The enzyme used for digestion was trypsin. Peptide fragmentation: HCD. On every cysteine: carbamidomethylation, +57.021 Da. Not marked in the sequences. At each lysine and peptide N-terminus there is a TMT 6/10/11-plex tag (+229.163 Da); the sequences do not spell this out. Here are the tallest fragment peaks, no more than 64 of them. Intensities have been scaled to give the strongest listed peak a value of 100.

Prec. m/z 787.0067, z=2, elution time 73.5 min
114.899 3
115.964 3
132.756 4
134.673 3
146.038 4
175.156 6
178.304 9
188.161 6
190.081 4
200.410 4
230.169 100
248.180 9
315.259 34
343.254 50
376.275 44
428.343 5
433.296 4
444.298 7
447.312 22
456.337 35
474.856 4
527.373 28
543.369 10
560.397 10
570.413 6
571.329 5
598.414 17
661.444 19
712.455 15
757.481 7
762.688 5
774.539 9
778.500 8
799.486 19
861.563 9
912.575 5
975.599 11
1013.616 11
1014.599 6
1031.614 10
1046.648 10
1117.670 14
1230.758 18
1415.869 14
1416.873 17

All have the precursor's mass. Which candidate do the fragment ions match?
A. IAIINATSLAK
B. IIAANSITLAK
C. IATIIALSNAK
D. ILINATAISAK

Answer: B, IIAANSITLAK.

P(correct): 99%
Labelled peaks: whole tag 230.169 | a1 315.259 | b1 343.254 | y1 376.275 | a2 428.343 | y2 447.312 | b2 456.337 | b3 527.373 | y3-NH3 543.369 | y3 560.397 | a4 570.413 | b4 598.414 | y4 661.444 | b5 712.455 | y5 774.539 | precursor-NH3++ 778.500 | b6 799.486 | y6 861.563 | b7 912.575 | y7 975.599 | b8 1013.616 | y8 1046.648 | y9 1117.670 | y10 1230.758